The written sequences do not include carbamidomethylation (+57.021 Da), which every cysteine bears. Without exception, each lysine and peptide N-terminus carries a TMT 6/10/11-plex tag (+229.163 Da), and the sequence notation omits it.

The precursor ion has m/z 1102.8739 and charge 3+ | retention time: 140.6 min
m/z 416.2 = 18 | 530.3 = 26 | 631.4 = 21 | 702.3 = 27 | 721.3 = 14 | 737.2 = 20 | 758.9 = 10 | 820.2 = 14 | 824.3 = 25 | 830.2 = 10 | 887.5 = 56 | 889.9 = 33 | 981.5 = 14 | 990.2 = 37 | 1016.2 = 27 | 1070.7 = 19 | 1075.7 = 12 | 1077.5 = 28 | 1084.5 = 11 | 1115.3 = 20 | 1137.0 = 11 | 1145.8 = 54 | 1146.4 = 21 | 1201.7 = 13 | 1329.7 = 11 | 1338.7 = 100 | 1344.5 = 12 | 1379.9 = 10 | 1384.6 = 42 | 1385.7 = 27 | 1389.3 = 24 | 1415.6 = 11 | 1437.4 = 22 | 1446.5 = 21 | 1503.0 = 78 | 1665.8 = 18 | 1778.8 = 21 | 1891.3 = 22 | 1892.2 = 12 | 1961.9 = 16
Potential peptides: {"EAM[Oxidation]CPGVSGEDSSLLLATQVEGQATNLQR": "98%"}
Chemical formula: C133[13C]4H229N38[15N]O51S2 | Mass error: -2.2 ppm | Intensity explained: 73% | Taxon: Homo sapiens | Residues whose order the peaks leave open: E1-C4, P5-V7, G9-L14, T18-V20, Q28-R29
Peak labels: 416.2 -> y_3, 530.3 -> y_4, 631.4 -> y_5, 702.3 -> y_6, 830.2 -> y_7, 887.5 -> y_8, 1016.2 -> y_9, 1344.5 -> y_12, 1415.6 -> y_13, 737.2 -> b_4, 990.2 -> b_7, 1077.5 -> b_8, 1665.8 -> b_14, 1778.8 -> b_15, 889.9 -> b_15^2, 1145.8 -> b_20^2, 1338.7 -> b_24^2, 1389.3 -> b_25^2, 1446.5 -> b_26^2, 1503.0 -> b_27^2, 824.3 -> b_14-H2O^2, 1137.0 -> b_20-H2O^2, 1201.7 -> b_21-H2O^2, 1329.7 -> b_24-H2O^2, 1115.3 -> y_10 or y_21^2

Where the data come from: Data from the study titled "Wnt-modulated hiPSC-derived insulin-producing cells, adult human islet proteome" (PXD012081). Organism(s): Homo sapiens. Experimental condition: run type: fraction series; material: hiPSC-derived pancreatic endocrine cells and adult pancreatic islets (mixed in TMT pool); extract: basic pH reversed-phase peptide fraction. Proteins were digested with trypsin. Setup: Orbitrap Fusion, CID. Fragment tolerance: 0.5 m/z.